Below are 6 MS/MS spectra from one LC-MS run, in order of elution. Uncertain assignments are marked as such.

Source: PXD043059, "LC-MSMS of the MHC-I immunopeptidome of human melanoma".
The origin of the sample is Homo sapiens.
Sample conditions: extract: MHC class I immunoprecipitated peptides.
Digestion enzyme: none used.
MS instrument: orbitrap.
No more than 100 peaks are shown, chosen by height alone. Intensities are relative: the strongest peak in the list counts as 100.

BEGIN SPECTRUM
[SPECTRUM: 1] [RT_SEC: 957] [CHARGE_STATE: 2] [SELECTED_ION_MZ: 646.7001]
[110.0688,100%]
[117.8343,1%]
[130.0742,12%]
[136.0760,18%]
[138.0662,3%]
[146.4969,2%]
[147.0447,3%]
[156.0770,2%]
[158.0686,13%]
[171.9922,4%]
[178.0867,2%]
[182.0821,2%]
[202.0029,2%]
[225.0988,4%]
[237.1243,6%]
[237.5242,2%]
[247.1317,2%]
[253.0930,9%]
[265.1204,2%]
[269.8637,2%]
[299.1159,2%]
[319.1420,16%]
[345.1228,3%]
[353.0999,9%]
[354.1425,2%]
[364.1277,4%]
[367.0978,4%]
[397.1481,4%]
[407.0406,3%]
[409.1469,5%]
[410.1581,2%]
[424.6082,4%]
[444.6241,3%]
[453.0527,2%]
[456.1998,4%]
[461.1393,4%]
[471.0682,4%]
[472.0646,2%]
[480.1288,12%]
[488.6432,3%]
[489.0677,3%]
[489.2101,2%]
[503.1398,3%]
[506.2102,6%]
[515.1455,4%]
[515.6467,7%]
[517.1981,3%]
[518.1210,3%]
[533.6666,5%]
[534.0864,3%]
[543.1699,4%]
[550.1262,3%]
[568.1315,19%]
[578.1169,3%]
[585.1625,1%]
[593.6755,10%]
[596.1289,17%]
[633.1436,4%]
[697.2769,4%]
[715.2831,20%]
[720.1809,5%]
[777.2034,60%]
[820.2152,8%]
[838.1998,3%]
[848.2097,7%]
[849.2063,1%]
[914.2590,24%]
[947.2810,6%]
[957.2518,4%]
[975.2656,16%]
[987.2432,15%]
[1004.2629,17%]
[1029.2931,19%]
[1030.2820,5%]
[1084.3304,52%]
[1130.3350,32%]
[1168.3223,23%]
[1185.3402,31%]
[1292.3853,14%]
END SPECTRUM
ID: none found

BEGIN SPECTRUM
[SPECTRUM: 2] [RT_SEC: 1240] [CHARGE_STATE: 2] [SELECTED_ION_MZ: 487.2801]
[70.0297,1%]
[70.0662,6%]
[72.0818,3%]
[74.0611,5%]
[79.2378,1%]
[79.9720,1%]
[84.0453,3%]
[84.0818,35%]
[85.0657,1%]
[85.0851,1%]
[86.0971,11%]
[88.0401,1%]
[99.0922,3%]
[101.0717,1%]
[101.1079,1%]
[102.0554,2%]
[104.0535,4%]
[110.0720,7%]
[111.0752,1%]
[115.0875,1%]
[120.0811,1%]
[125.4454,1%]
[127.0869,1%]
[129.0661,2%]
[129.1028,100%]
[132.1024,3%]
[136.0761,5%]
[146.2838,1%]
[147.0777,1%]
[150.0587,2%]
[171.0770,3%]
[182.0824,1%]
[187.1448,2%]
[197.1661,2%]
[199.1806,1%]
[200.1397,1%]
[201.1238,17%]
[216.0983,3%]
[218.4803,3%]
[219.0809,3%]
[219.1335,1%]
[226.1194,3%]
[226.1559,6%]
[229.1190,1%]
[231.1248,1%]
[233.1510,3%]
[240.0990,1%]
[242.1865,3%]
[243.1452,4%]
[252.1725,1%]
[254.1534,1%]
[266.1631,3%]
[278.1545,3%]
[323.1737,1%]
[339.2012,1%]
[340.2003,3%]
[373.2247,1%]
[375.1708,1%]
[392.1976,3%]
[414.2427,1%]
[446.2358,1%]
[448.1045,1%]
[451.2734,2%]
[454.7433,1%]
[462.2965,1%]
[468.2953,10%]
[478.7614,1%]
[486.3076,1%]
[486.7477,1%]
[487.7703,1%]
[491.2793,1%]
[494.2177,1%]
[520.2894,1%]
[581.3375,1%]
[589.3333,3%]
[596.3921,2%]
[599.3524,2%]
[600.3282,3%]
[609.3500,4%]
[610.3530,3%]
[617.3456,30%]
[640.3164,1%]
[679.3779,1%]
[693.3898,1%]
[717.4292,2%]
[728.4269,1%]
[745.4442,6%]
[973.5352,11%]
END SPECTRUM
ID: no confident match

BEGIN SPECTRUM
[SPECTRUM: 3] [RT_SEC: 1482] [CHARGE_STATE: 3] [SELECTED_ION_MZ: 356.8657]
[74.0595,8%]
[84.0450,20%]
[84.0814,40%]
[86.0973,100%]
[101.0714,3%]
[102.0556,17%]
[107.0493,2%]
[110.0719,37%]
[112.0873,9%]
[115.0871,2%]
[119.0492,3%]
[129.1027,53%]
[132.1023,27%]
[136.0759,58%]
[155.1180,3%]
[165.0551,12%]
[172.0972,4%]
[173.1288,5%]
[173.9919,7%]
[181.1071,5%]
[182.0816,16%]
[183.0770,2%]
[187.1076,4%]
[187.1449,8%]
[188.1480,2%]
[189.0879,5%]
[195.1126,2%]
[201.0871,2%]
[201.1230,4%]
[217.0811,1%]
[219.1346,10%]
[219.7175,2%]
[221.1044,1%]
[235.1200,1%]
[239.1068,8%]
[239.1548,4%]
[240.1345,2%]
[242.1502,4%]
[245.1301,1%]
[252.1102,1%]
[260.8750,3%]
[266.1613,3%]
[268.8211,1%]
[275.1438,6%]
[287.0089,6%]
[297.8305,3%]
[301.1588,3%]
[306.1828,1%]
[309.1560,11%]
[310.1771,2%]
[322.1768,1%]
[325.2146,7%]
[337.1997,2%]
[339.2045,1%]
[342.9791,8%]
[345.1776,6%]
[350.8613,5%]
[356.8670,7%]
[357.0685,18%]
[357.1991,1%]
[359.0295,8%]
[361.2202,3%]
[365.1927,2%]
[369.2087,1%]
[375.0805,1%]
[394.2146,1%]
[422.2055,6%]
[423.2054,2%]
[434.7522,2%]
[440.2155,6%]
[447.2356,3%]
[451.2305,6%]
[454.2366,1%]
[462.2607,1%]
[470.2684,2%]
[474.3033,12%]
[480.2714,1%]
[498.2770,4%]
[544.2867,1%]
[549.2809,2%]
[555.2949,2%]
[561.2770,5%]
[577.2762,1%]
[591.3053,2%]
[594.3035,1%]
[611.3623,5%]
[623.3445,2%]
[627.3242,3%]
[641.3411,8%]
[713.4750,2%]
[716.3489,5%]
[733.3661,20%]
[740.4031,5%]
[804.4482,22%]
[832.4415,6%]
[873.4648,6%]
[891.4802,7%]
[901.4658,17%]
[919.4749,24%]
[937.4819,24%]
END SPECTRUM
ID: EAKEHRVSL
Assignment confidence: confident, 99%
Alternatives: -
Error: +2.7 ppm; Matched intensity: 47%; Backbone bonds with an ion: 7 of 8; Residues the ladder does not order: R6-V7
Marked peaks: 84.05 [immonium E-H2O]; 84.08 [immonium K-NH3]; 86.10 [immonium L/I]; 102.06 [a1]; 110.07 [immonium H]; 112.09 [immonium R-NH3]; 132.10 [y1]; 183.08 [b2-H2O]; 201.09 [b2]; 201.12 [y2-H2O]; 219.13 [y2]; 221.10 [b4-NH3²⁺]; 306.18 [y5²⁺]; 350.86 [parent-H2O³⁺]; 356.87 [parent³⁺]; 357.20 [parent³⁺ 13C]; 434.75 [y7²⁺]; 440.22 [b4-H2O]; 470.27 [y8²⁺]; 474.30 [y4]; 577.28 [b5-H2O]; 611.36 [y5]; 733.37 [b6-H2O]; 740.40 [y6]; 832.44 [b7-H2O]; 919.47 [b8-H2O]; 937.48 [b8]

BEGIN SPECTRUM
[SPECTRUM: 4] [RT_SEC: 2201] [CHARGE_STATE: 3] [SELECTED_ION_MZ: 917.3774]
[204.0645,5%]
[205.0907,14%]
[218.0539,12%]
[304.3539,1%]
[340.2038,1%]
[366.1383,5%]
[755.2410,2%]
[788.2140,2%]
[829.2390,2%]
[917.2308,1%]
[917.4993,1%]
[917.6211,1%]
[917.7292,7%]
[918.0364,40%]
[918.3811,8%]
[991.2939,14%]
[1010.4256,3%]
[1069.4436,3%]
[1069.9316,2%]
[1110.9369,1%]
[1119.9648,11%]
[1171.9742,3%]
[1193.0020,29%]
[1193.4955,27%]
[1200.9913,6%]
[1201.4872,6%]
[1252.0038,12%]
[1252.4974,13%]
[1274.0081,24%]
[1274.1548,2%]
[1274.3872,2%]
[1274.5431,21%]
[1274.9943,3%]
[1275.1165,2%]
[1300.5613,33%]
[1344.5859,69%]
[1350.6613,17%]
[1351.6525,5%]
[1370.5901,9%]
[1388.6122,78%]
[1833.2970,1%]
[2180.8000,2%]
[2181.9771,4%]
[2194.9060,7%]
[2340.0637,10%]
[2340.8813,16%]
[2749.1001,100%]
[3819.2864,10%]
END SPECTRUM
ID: none found

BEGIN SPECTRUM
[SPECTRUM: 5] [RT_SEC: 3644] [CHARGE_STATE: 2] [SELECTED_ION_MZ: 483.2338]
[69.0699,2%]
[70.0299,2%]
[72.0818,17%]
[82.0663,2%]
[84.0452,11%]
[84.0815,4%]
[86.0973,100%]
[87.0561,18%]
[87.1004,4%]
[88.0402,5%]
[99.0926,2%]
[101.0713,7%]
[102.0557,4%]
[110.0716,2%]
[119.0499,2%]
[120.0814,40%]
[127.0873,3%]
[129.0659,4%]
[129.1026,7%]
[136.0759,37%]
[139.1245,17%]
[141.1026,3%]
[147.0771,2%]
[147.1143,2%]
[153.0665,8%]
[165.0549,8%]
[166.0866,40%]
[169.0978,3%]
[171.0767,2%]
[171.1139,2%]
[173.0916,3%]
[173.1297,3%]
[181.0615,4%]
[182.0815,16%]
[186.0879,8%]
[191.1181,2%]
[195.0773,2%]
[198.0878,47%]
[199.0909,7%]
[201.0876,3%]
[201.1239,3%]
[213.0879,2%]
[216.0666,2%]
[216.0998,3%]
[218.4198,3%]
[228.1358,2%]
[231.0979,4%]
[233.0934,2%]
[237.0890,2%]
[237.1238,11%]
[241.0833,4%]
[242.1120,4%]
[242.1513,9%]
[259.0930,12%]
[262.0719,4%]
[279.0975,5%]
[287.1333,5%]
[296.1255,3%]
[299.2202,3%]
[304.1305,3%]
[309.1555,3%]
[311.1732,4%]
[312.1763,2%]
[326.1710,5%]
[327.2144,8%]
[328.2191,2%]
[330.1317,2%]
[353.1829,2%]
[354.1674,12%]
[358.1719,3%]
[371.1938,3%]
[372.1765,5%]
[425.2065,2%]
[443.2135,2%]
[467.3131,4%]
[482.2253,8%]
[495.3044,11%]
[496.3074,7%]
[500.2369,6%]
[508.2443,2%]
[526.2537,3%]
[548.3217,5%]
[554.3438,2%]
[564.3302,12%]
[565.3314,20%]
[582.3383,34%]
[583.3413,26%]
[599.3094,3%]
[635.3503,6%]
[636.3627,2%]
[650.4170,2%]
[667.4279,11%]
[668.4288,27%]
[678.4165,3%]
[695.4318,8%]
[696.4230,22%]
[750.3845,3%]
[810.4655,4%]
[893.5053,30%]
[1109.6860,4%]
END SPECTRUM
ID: EELQVANY
Assignment confidence: probable, 85%
Alternatives: -
Error: +3.0 ppm; Matched intensity: 32%; Backbone bonds with an ion: 6 of 7; Residues the ladder does not order: none
Marked peaks: 72.08 [immonium V]; 84.05 [immonium E-H2O]; 86.10 [immonium L/I]; 87.06 [immonium N]; 87.10 [immonium L/I 13C]; 101.07 [immonium Q]; 102.06 [a1]; 136.08 [immonium Y]; 182.08 [y1]; 231.10 [a2]; 241.08 [b2-H2O]; 259.09 [b2]; 279.10 [y2-NH3]; 296.13 [y2]; 353.18 [internal ELQ-H2O]; 354.17 [b3-H2O]; 371.19 [internal ELQ]; 372.18 [b3]; 500.24 [b4]; 599.31 [b5]

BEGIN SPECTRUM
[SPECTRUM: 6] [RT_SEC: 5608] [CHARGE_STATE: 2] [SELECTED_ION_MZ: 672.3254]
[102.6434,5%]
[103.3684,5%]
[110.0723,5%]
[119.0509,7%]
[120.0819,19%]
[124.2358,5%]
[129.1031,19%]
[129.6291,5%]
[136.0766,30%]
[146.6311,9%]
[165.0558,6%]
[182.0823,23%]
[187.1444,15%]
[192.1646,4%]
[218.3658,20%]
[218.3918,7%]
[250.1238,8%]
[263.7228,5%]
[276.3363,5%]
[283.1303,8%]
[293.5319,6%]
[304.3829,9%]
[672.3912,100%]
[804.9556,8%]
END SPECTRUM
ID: none found